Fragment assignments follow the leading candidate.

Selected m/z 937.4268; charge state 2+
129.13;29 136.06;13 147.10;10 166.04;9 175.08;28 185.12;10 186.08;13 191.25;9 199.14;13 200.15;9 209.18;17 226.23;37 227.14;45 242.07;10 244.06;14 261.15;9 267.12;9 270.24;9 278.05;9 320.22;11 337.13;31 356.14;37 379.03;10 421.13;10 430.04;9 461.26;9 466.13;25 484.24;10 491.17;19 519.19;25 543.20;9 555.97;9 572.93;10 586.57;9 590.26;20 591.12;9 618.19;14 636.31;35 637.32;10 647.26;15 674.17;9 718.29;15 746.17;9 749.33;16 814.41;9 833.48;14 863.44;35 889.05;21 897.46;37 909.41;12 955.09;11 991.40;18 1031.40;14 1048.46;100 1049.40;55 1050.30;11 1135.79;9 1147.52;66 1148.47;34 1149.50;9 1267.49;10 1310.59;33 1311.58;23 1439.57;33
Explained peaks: 1048.46 y10; 1147.52 y11; 1049.40 y10 iso1; 226.23 b2; 636.31 y6; 863.44 y8; 1148.47 y11 iso1; 337.13 b3-H2O; 175.08 y1; 466.13 y4 or b4-H2O; 991.40 y9; 209.18 b2-NH3; 749.33 y7; 1031.40 y10-NH3; 618.19 y6-H2O; 484.24 b4; 637.32 y6 iso1; 1267.49 a11; 379.03 y3; 278.05 y2
Ranking:
  KPEEY(+79.97)VGQNIGLSTCR (near certain, 99%)
Precursor error: -2.7 ppm; Matched intensity: 46%; From protein: NmrA-like family domain-containing protein 1 (Nmral1, Q8K2T1); Protein positions: 213-228; Species: Mus musculus; Order taken from the database: K1-P2, G11-S13

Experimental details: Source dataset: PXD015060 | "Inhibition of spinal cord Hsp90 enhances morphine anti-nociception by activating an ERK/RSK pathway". Organism: Mus musculus. Experimental condition: material: spinal cord lysate; extract: SDS-PAGE gel slice, in-gel trypsin digest. Mass spectrometer used: Orbitrap Fusion Lumos. The fragment scans are low resolution (about ±0.5 m/z).